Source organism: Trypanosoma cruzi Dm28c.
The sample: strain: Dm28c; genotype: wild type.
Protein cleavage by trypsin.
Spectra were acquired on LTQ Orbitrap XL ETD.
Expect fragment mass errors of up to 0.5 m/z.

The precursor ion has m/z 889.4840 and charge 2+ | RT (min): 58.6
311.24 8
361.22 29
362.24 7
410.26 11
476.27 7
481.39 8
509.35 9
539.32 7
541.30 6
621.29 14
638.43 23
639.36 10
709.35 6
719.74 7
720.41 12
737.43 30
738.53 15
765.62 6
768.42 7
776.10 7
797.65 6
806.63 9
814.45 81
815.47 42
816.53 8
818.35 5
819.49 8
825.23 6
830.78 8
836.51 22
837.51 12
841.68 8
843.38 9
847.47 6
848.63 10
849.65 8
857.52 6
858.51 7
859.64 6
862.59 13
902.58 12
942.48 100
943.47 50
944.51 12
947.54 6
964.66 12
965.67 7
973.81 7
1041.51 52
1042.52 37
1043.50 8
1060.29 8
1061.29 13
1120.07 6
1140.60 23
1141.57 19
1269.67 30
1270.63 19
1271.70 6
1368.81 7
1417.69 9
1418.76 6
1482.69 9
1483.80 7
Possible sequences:
- VPVNVEVVGAPAAVDWR (0.99)
Mods: none
Precursor mass error: +0.7 ppm
Explained intensity: 77%
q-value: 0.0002
Precursor neutral mass: 1776.953 Da
Residues whose order the peaks leave open: V1-V3, G9-A10, P11-V14, W16-R17
Peak assignments: 361.22 [y2], 362.24 [y2 M+1], 410.26 [b4], 476.27 [y3], 481.39 [a5], 509.35 [b5], 621.29 [b6-NH3], 638.43 [b6], 639.36 [b6 M+1], 709.35 [a7], 720.41 [b7-NH3], 737.43 [b7], 738.53 [b7 M+1], 814.45 [y7], 815.47 [y7 M+1], 818.35 [b8-H2O], 819.49 [b8-NH3], 836.51 [b8], 837.51 [b8 M+1], 942.48 [y9], 943.47 [y9 M+1], 947.54 [b10-NH3], 964.66 [b10], 965.67 [b10 M+1], 1041.51 [y10], 1042.52 [y10 M+1], 1140.60 [y11], 1141.57 [y11 M+1], 1269.67 [y12], 1270.63 [y12 M+1], 1368.81 [y13], 1417.69 [b15], 1418.76 [b15 M+1], 1482.69 [y14], 1483.80 [y14 M+1]